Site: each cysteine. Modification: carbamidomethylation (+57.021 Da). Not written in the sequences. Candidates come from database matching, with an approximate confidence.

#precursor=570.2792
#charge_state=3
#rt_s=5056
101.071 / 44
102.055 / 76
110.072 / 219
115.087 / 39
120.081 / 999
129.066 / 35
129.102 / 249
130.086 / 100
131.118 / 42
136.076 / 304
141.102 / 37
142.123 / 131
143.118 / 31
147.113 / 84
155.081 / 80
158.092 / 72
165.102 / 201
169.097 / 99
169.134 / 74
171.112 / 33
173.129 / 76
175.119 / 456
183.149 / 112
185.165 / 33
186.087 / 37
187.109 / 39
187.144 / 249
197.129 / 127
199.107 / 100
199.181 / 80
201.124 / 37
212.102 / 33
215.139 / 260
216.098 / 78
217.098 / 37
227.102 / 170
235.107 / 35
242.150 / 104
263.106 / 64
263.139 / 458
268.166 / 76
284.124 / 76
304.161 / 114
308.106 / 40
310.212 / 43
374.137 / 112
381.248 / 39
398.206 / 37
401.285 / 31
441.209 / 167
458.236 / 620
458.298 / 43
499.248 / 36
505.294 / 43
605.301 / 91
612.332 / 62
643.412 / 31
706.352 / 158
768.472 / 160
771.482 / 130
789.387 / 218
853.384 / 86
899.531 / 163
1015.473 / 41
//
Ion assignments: 102.06: imm(E), 120.08: imm(F), 155.08: internal PG, 158.09: y1-NH3, 175.12: y1, 187.14: a2, 197.13: b2-H2O, 199.11: internal PE-CO, 212.10: internal NP, 215.14: b2, 227.10: internal PE, 284.12: internal PGE, 304.16: y2, 310.21: b3-H2O, 374.14: internal PEM(+15.99), 441.21: y4-NH3, 458.24: y4, 605.30: y5, 612.33: b6-H2O, 706.35: y6, 789.39: y7-CH4SO, 853.38: y7
Rank 1: LTITSNPEM(+15.99)TFPGER
Certainty: 99%
Modified residues: oxidation on M9 | Calculated mass: 1707.8138 Da | Mass error: +1.2 ppm | Intensity explained: 54% | Neutral mass: 1707.816 Da

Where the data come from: The sample analysed here came from Homo sapiens. Experimental condition: strain: HUVEC (primary human umbilical vein endothelial cells); material: endothelial cells; extract: cytoplasmic protein fraction; treatment: untreated control; method: Q Exactive, data-dependent acquisition, label-free. The digestion used trypsin. Fragmentation | HCD.